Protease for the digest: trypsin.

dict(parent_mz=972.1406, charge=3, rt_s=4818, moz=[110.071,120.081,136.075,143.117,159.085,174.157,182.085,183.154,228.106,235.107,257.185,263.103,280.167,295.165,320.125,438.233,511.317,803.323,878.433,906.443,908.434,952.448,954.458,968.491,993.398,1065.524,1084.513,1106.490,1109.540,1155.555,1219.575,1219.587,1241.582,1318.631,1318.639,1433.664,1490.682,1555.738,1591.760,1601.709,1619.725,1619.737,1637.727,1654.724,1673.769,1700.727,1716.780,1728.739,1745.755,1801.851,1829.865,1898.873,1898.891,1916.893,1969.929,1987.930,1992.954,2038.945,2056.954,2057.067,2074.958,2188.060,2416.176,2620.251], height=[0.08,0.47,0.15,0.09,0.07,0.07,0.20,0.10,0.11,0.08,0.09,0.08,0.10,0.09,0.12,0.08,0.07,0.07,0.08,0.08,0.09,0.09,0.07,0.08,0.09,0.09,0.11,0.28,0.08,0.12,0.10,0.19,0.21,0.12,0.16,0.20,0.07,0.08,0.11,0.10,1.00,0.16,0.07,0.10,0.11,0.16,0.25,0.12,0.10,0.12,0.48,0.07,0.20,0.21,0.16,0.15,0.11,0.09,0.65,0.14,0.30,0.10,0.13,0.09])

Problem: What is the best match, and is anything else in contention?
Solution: GWHM(ox)VDNHILVDGEPISASILDFGLY, probability 0.90 / GW(ox)HMVDNHILVDGEPISASILDFGLY, probability 0.05

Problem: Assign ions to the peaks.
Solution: 110.071 is H immonium; 120.081 is F immonium; 136.075 is Y immonium; 182.085 is y1; 235.107 is internal DF-28; 263.103 is internal DF; 295.165 is y2; 320.125 is internal DFG; 906.443 is b16-18^2; 993.398 is b8; 1106.490 is b9; 1219.575 is b10; 1318.639 is b11; 1433.664 is b12; 1490.682 is b13; 1555.738 is b14-64; 1601.709 is b14-18; 1619.725 is b14; 1716.780 is b15; 1829.865 is b16; 1898.891 is b17-18; 1916.893 is b17; 1969.929 is b18-18; 1987.930 is b18; 2056.954 is b19-18; 2074.958 is b19; 2188.060 is b20; 2416.176 is b22; 2620.251 is b24

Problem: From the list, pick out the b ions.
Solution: b8, b9, b10, b11, b12, b13, b14, b15, b16, b17, b18, b19, b20, b22 and b24.

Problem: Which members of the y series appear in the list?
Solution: y1 and y2.

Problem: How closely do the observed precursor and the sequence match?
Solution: Calc. m/z 972.1409, error -0.3 ppm.

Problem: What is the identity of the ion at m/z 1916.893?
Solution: At m/z 1916.893: b17, corresponding to the first 17 residues (GWHMVDNHILVDGEPIS), charge 1+.